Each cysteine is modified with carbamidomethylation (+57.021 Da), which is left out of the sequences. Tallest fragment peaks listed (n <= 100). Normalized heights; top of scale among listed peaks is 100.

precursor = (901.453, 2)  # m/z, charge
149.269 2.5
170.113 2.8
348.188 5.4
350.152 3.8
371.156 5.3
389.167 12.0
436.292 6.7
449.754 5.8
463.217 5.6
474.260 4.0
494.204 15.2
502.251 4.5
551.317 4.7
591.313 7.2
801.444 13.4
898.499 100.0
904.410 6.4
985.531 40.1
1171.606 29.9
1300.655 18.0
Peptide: SSVDLEWSPPLKDGGSK - high
Modified residues: none | Calculated monoisotopic mass: 1800.8894 Da | Backbone bonds with an ion: 9 of 16 | Measured neutral mass: 1800.891 Da
Ions assigned: y9 (898.499) | y10 (985.531) | y11 (1171.606) | y12 (1300.655) | y8 (801.444) | b4 (389.167) | y6 (591.313) | int(PPLK) (436.292) | b8 (904.410) | y9^2+ (449.754) | y5 (463.217) | y4 (348.188) | b4-H2O (371.156) | int(PPLKD) (551.317) | b5 (502.251)

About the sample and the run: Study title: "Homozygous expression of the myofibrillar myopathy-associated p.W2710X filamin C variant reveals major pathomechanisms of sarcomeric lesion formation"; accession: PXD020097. The specimen is from Mus musculus. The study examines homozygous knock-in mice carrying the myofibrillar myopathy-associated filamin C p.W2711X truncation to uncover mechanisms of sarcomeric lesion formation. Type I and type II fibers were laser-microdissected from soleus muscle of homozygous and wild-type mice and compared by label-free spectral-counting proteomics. Conditions of this sample: material: soleus muscle fiber sarcoplasm, laser-microdissected; extract: tryptic digest. The digestion used trypsin. The measurements were made on Q Exactive.